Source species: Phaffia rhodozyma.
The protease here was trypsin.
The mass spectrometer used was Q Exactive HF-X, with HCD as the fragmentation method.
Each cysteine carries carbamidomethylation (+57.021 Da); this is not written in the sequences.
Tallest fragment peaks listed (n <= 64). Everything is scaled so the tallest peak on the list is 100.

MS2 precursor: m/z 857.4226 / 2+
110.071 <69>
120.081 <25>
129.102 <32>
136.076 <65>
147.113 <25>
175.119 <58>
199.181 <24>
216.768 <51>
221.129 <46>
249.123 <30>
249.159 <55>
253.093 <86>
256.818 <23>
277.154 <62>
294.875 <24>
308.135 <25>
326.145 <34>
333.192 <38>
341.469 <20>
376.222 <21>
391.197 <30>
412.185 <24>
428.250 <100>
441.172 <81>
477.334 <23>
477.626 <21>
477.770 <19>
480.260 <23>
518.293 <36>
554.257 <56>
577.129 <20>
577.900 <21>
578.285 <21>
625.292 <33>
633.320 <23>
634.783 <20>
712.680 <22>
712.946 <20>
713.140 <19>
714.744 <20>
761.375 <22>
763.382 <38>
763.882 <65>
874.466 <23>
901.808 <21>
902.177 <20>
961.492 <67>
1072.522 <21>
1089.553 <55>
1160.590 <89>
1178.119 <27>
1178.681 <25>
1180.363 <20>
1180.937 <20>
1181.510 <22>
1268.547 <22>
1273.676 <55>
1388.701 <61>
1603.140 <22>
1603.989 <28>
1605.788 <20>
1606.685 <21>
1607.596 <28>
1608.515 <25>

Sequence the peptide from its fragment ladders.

For the precursor at m/z 857.4226 in charge state 2+, the neutral mass is 1712.831 Da.

y series, read from the C-terminus, starting from water plus a proton (19.018):
y1 175.119: +156.101 = R
y 518.293: +343.174 = unidentified residues
y 633.320: +115.027 = D
y 761.375: +128.055 = Q
y 874.466: +113.091 = L/I
y 961.492: +87.026 = S
y 1089.553: +128.061 = Q
y 1160.590: +71.037 = A
y 1273.676: +113.086 = L/I
y 1388.701: +115.025 = D
Whole peptide (MH+) minus the last y ion: 325.14 = unidentified residues

From the N-terminus, the b series, with one proton (1.007) as its origin:
b 326.145: +325.138 = unidentified residues
b 441.172: +115.027 = D
b 554.257: +113.085 = L/I
b 625.292: +71.035 = A

Together the steps give [gap 325.138]DLAQSLQD[gap 343.174]R, with each open stretch written as its mass. L = Leu or Ile.

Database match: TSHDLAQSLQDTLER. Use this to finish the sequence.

Gap 325.138 -> TSH (325.139)
Gap 343.174 -> TLE (343.174)
Peptide mass: 1712.833 Da (calculated).

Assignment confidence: secure, 99%
Peak assignments: y10 at 1160.590, b4 at 441.172, immonium H at 110.071, y8 at 961.492, y13++ isotope at 763.882, y12 at 1388.701, y1 at 175.119, b5 at 554.257, y11 at 1273.676, y9 at 1089.553, y13++ at 763.382, y4 at 518.293, b3 at 326.145, b6 at 625.292, b3-H2O at 308.135, b8-NH3++ at 412.185, y7 at 874.466, y5 at 633.320, y6 at 761.375, y9-NH3 at 1072.522